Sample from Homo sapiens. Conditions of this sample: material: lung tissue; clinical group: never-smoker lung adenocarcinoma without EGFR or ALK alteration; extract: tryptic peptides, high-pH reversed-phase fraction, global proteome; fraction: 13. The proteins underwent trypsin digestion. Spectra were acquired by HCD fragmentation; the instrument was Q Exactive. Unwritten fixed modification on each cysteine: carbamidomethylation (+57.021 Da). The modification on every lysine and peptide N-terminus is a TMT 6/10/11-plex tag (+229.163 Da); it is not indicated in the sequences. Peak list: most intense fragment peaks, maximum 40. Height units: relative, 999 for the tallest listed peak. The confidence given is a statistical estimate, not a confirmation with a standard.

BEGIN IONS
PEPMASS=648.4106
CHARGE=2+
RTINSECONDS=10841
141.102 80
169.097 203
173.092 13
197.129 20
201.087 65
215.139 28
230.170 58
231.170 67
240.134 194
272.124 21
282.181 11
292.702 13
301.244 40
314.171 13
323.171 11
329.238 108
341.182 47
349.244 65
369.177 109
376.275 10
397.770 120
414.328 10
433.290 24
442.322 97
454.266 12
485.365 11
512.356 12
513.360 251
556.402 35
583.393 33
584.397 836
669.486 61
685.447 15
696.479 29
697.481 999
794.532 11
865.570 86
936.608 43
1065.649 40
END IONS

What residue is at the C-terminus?
V, valine.

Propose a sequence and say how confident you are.
#1 VLAALPAAELV | very high, 99%

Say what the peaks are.
* 231.170 = y2
* 329.238 = b1
* 442.322 = b2
* 513.360 = b3
* 584.397 = b4
* 697.481 = b5
* 794.532 = b6
* 865.570 = b7
* 936.608 = b8
* 1065.649 = b9
* 301.244 = a1
* 414.328 = a2
* 485.365 = a3
* 556.402 = a4
* 669.486 = a5
* 141.102 = int PA-CO
* 169.097 = int PA
* 173.092 = int AE-CO
* 201.087 = int AE
* 240.134 = int PAA
* 272.124 = int AAE
* 282.181 = int ALP
* 314.171 = int AEL
* 369.177 = int PAAE
* 230.170 = whole tag